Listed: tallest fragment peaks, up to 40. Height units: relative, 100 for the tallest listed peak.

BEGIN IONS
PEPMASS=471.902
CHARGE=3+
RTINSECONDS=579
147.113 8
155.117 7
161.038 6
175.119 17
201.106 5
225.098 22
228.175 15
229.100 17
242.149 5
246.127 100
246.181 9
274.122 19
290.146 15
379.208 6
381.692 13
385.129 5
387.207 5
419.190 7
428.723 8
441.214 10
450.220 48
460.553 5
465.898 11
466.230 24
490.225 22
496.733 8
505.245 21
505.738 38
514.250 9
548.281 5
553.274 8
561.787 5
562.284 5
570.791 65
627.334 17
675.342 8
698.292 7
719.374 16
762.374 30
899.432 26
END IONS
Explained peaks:
175.119  y1 +R
290.146  y2 +D
419.190  y3 +E
490.225  y4 +A
675.342  y5 +K[Carbamidomethyl]
762.374  y6 +S
381.692  y6²⁺
899.432  y7 +H
450.220  y7²⁺
514.250  y8²⁺ +Q
570.791  y9²⁺ +L
627.334  y10²⁺ +L
274.122  b2 +C[Carbamidomethyl]L
387.207  b3 +L
441.214  y7-H2O²⁺
505.245  y8-H2O²⁺
505.738  y8-NH3²⁺
561.787  y9-H2O²⁺
562.284  y9-NH3²⁺
246.127  a2
465.898  prec-H2O³⁺
466.230  prec-NH3³⁺
225.098  internal HS
242.149  internal LQ
379.208  internal LQH
Candidate sequences:
#1 C[Carbamidomethyl]LLQHSK[Carbamidomethyl]AEDR (prob. 90%)
Monoisotopic mass: 1412.6830 Da
Explained intensity: 81%
Backbone bonds with an ion: 10 of 10
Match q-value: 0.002
Neutral mass: 1412.684 Da

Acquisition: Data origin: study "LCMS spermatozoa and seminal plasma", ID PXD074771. The sample was prepared from Equus caballus. Conditions of this sample: material: seminal plasma. Proteins were cut into peptides with trypsin. The peptide ions were fragmented by HCD; the mass spectrometer was Q Exactive HF.